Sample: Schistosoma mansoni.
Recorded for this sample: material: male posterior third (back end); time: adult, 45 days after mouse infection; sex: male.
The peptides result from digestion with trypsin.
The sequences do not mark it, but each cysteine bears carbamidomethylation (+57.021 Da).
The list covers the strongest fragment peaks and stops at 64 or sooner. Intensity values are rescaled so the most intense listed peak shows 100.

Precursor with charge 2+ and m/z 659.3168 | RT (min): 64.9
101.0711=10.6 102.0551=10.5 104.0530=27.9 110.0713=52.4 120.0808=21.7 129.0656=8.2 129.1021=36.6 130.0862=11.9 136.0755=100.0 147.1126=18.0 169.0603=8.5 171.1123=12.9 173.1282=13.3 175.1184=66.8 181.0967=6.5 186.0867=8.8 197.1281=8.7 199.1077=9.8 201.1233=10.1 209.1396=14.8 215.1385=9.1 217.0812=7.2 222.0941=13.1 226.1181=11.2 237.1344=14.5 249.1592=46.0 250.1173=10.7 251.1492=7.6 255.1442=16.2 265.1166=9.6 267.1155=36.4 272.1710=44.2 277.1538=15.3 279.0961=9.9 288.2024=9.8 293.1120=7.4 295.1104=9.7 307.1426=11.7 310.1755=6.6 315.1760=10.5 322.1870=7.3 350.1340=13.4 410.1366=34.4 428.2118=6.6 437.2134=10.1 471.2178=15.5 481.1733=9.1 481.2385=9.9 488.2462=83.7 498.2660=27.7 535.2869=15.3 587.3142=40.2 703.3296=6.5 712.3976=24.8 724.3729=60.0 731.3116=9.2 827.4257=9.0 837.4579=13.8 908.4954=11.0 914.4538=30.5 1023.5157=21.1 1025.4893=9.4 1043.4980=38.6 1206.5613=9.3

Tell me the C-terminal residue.
Residue: arginine (R).

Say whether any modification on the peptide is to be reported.
No, none to report.

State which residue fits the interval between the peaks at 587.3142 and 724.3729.
The interval measures 137.0587 and matches histidine (H), residue mass 137.0589.

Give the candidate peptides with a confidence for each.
{"MYDALHVPTDR": 0.99}

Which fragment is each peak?
136.08	imm(Y)
488.25	y4+
175.12	y1+
724.37	y6+
110.07	imm(H)
587.31	y5+
267.12	a2+
410.14	b3+
104.05	imm(M)
1023.52	y9+
471.22	y4-NH3+
209.14	internal-HV-CO
237.13	internal-HV
837.46	y7+
350.13	internal-YDA
171.11	internal-PT-CO
908.50	y8+
437.21	internal-DALH
279.10	internal-YD
199.11	internal-PT
295.11	b2+
731.31	b6+
481.17	b4+
197.13	internal-VP
251.15	internal-LH
322.19	internal-ALH
217.08	internal-TD
181.10	internal-PT-H2O

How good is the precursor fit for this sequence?
The error is +0.6 ppm relative to the theoretical m/z of 659.3164.